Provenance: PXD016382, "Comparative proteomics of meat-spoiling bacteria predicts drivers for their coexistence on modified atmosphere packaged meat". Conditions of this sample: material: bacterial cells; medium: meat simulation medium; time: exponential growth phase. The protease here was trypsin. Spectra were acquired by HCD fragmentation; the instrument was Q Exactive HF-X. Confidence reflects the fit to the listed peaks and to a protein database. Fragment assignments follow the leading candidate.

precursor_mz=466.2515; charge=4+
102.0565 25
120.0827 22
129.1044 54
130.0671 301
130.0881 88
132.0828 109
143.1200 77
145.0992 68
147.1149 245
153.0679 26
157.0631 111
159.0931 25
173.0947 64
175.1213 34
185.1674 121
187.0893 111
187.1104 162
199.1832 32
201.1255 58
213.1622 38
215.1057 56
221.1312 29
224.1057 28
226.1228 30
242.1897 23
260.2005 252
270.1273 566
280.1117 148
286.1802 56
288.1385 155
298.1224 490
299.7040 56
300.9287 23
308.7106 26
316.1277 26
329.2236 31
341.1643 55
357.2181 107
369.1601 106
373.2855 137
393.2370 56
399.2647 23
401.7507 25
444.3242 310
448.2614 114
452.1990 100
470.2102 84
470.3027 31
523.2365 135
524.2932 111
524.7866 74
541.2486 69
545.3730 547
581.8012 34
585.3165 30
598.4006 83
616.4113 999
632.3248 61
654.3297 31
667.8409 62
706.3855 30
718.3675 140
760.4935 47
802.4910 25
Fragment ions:
- 718.37: y12(2+)
- 185.17: a2
- 667.84: y11(2+)
- 632.32: y10(2+)
- 213.16: b2
- 175.12: y1
- 581.80: y9(2+)
- 120.08: F immonium
First choice: LVDVTATDFRPFSTHR
How sure: 0.90
PTMs: none | Formula: C83H128N24O25 | Monoisotopic mass: 1860.9482 Da | Cleavages seen: 6 of 15 | Species: Brochothrix thermosphacta | Residues the ladder does not order: L1-V2, D3-V4, D8-H15